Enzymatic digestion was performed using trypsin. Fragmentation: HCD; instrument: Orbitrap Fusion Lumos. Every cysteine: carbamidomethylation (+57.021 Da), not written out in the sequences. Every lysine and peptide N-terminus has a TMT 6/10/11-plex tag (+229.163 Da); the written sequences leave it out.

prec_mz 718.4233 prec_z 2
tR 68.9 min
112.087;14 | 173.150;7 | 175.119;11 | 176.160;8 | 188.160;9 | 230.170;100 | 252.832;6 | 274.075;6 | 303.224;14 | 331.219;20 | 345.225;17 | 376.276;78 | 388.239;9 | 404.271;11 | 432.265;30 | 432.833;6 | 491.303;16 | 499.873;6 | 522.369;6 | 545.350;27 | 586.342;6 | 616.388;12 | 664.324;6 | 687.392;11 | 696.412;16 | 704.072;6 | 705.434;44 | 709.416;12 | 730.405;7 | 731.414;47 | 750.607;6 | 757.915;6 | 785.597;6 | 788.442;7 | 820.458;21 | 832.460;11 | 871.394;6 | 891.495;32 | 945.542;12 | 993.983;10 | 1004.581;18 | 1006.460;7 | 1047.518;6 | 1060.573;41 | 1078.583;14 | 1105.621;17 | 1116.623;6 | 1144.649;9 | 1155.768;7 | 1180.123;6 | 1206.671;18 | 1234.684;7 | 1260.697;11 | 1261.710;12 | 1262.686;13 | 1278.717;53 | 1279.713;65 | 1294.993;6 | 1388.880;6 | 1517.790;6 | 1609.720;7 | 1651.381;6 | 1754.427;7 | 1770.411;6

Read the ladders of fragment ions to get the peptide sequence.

With a charge of 2+, the precursor at m/z 718.4233 amounts to 1434.832 Da as a neutral molecule.

y series, read from the C-terminus, starting from water plus a proton (19.018):
y1 376.276: +357.258 = K(+229.16)
y2 491.303: +115.027 = D
y4 705.434: +214.131 = a gap that could be L/I + T
y5 820.458: +115.024 = a mass that would fit D
y6 891.495: +71.037 = A
y7 1004.581: +113.086 = L/I
y8 1105.621: +101.040 = T
MH+ exceeds the last y ion by 330.22, corresponding to T with the terminal +229.16

We read the b series from the N-terminus, starting from a proton (1.007):
b1 331.219: +330.212 = T with the terminal +229.16
b2 432.265: +101.046 = T
b3 545.350: +113.085 = L/I
b4 616.388: +71.038 = A
b5 731.414: +115.026 = a mass that would fit D
b6 832.460: +101.046 = T
b7 945.542: +113.082 = L/I
b8 1060.573: +115.031 = D
MH+ less water exceeds the last b ion by 357.26, corresponding to K(+229.16)

From these steps alone: TTLA[115.026 Da]TLDK. Each L may be isoleucine.

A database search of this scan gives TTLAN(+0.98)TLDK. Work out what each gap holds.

115.026 = N(+0.98) (calculated 115.027)
Total: 1434.834 Da calculated, 1434.832 Da from the precursor.

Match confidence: 99%
Peaks accounted for: 230.17: whole tag, 303.22: a1+, 331.22: b1+, 376.28: y1+, 404.27: a2+, 432.27: b2+, 491.30: y2+, 545.35: b3+, 616.39: b4+, 705.43: y4+, 709.42: prec-H2O++, 731.41: b5+, 820.46: y5+, 832.46: b6+, 891.50: y6+, 945.54: b7+, 1004.58: y7+, 1060.57: b8+, 1105.62: y8+